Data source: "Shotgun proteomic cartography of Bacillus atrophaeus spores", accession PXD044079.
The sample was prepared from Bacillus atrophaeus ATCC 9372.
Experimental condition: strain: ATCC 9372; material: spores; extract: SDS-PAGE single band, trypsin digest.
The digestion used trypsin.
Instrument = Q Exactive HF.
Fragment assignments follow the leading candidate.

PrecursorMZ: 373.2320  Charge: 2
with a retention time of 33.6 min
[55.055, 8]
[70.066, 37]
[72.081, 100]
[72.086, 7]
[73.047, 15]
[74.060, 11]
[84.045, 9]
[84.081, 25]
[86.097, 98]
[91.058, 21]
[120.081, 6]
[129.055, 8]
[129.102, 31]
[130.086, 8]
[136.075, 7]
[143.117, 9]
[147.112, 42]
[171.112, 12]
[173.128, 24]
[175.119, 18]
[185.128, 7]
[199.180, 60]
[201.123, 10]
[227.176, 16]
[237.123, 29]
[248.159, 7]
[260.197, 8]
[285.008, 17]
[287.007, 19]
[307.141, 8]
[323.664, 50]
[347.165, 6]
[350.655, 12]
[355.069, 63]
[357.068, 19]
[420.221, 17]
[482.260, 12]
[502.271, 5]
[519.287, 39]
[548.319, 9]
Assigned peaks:
ion	m/z
y1	175.119
y4	420.221
y5	519.287
b2	227.176
y5-NH3	502.271
a2	199.180
imm. V	72.081
imm. T	74.060
imm. L/I	86.097
Peptide candidates:
* LIVTGSR: 0.80
Neutral mass: 744.449 Da